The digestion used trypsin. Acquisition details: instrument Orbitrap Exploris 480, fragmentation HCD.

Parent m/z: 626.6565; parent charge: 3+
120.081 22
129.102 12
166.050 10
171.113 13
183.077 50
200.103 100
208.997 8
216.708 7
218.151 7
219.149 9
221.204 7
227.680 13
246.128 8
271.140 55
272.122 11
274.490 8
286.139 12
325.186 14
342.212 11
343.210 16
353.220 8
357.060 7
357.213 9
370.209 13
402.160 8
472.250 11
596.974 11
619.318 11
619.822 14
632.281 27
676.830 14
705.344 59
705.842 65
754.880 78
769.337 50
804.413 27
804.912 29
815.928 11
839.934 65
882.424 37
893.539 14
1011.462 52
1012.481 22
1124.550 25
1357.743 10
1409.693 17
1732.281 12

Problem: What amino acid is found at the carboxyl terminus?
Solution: It is arginine (R).

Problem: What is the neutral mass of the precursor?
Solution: Neutral mass = 3 × (m/z − 1.00728) = 1876.948 Da.

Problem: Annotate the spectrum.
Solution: 171.113 internal AV | 183.077 b2-NH3 | 200.103 b2 | 271.140 b3 | 272.122 internal VGD | 286.139 internal GDL | 342.212 a4 | 343.210 y3 | 370.209 b4 | 472.250 y4 | 619.318 y10^2 | 619.822 y10^2 13C | 632.281 y5 | 676.830 y11^2 | 705.344 y12^2 | 705.842 y12^2 13C | 754.880 y13^2 | 769.337 y6 | 804.413 y14^2 | 804.912 y14^2 13C | 839.934 y15^2 | 882.424 y7 | 1011.462 y8 | 1124.550 y9 | 1409.693 y12

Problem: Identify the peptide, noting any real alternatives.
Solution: AQAVVGDLLELHC[Carbamidomethyl]EAPR (confident)

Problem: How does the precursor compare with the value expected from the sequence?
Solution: Calc. m/z 626.6561, error +0.6 ppm.

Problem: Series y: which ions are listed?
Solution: y3, y4, y5, y6, y7, y8, y9, y10, y11, y12, y13, y14 and y15.

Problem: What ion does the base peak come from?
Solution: Peak m/z 200.103 -> b2: the first 2 residues (AQ), charge 1+.

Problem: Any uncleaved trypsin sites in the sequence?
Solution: The peptide contains none.